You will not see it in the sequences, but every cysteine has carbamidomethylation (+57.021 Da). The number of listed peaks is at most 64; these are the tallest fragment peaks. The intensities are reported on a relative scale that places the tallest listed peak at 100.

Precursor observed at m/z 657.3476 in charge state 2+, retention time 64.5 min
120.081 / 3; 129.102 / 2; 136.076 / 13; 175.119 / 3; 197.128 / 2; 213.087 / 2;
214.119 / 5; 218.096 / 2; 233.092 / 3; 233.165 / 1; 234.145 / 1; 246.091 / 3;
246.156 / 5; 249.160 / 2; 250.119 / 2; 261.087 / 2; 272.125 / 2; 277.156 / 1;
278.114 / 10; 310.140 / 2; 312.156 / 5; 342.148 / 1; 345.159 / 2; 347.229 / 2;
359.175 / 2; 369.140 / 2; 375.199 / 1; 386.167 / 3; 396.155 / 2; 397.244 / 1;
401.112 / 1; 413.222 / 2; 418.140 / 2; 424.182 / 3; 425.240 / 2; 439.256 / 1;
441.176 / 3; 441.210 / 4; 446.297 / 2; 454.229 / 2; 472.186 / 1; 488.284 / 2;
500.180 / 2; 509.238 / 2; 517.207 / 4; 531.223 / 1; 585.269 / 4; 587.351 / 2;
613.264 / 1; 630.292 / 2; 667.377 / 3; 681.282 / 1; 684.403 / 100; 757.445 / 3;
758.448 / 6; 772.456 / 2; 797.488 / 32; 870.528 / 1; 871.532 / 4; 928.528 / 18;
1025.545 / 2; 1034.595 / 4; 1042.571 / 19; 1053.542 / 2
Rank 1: GDVNMLPVLEAR
Estimated probability: 99%
PTMs: none | Molecular formula: C56H96N16O18S | Calculated mass: 1312.6809 Da | Intensity explained: 67% | Observed mass: 1312.681 Da
Peak assignments:
ion	m/z
y1	175.119
y2	246.156
y3	375.199
y4	488.284
y5	587.351
y6	684.403
y7	797.488
y8	928.528
y9	1042.571
b3	272.125
b4	386.167
b5	517.207
b6	630.292
y6-NH3	667.377
y9-NH3	1025.545
b4-NH3	369.140
b5-NH3	500.180
b6-NH3	613.264
internal-PV	197.128
internal-VN	214.119
internal-NM-CO	218.096
internal-NM	246.091
internal-VNM	345.159
internal-NML	359.175
internal-PVLE	439.256

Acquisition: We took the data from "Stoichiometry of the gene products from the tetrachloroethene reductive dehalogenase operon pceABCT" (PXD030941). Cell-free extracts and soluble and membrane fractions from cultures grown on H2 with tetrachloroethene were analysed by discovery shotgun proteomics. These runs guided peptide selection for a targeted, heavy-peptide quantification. The enzyme used for digestion was trypsin. The instrument was Orbitrap Exploris 480.